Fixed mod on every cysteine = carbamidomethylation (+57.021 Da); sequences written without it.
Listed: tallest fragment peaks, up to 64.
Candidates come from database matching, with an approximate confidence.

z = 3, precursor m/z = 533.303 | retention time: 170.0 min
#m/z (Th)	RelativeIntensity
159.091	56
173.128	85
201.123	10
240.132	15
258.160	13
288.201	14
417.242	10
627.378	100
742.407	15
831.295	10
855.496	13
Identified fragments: [(159.091, "imm. W"), (173.128, "a2"), (201.123, "b2"), (288.201, "y2"), (417.242, "y3"), (627.378, "y5"), (742.407, "y6"), (855.496, "y7")]
Best hit: SLWVEKIDPIELR
Assignment confidence: 99%
Molecular formula: C74H120N18O21 | Monoisotopic mass: 1596.8875 Da | Share of listed intensity explained: 89% | Backbone bonds with an ion: 6 of 12 | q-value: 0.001 | Residues the ladder does not order: S1-L2, W3-K6, P9-I10, L12-R13

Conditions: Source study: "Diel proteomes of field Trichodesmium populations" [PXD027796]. Digested with trypsin. MS/MS acquired on Q Exactive HF.